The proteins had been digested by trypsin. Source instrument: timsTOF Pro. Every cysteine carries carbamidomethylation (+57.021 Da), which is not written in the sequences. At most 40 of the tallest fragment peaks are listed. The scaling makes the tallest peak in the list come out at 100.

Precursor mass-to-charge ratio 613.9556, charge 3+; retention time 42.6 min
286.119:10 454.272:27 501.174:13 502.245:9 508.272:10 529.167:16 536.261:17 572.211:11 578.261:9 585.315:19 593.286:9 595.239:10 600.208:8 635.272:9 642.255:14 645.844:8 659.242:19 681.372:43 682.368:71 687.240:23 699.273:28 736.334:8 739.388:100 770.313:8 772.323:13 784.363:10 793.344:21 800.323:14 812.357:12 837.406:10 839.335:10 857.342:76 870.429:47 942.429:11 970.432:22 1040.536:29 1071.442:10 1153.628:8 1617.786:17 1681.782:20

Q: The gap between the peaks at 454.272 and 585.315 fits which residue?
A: The step is 131.043; methionine (M) has residue mass 131.040 and matches it.

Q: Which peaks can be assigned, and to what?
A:
454.272	y4
585.315	y5 +M
682.368	y6 +P
739.388	y7 +G
870.429	y8 +M
1040.536	y10 +GI
1153.628	y11 +L
645.844	y12²⁺ +H
1681.782	y15 +DM(+15.99)E
687.240	b6
800.323	b7 +L
857.342	b8 +G
970.432	b9 +I
1617.786	y15-CH4SO
793.344	b8-CH4SO
839.335	b8-H2O
659.242	a6
772.323	a7
942.429	a9
529.167	int(DM(+15.99)EH)
536.261	int(PMIHG)

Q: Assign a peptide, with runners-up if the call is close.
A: SADM(+15.99)EHLGIMGPMIHGK, 99%

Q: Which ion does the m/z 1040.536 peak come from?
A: Peak at m/z 1040.536, assigned y10: the last 10 residues (GIMGPMIHGK), charge 1+.

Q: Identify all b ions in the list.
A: b6, b7, b8 and b9.

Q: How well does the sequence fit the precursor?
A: Calc. m/z 613.9565, error -1.5 ppm.

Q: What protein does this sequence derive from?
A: ferroxidase (LOC109053366, A0A9Q9XP81, Cyprinus carpio), residues 813 to 829; the same sequence is also encoded elsewhere (other genes: 19).